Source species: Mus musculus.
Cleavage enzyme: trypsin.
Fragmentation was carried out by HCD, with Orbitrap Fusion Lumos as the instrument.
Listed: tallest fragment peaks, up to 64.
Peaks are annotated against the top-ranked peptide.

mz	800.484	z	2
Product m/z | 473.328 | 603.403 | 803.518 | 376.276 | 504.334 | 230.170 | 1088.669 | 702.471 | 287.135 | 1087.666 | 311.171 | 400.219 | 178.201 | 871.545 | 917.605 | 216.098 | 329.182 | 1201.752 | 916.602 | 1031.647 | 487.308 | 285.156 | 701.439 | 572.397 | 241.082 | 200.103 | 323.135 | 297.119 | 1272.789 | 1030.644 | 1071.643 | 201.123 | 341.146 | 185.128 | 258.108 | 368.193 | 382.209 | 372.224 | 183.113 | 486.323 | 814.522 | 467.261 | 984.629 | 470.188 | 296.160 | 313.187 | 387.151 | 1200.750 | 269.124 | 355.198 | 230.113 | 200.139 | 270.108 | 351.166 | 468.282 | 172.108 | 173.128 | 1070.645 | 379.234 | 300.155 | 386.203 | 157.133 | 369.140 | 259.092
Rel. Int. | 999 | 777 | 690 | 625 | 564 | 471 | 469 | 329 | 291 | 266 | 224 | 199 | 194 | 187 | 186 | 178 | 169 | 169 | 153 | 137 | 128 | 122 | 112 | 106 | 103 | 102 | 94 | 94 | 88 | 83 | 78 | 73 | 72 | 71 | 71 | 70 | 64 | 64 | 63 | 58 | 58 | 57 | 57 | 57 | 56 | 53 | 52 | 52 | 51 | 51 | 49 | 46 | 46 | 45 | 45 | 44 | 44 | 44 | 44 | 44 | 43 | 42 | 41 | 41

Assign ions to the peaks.
mz,ion
157.133,internal AL-CO
172.108,internal QA-CO
173.128,a2
183.113,b2-H2O
185.128,internal AL
200.103,internal QA
201.123,b2
216.098,internal SQ
230.170,whole tag
269.124,internal SQA-H2O
285.156,internal LGN
287.135,internal SQA
311.171,b3-H2O
313.187,internal QAL
329.182,b3
372.224,a4
376.276,y1
382.209,b4-H2O
386.203,internal GNIT
400.219,b4
486.323,y2-H2O
487.308,y2-NH3
504.334,y2
603.403,y3
702.471,y4
803.518,y5
916.602,y6
1030.644,y7
1070.645,y8-NH3
1087.666,y8
1200.750,y9

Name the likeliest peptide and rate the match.
LSQALGNITVVQK[+229.1629] (0.99)

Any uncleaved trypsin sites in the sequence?
Missed sites: 0.

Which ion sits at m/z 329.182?
The signal at m/z 329.182 is annotated b3: the first 3 residues (LSQ), charge 1+.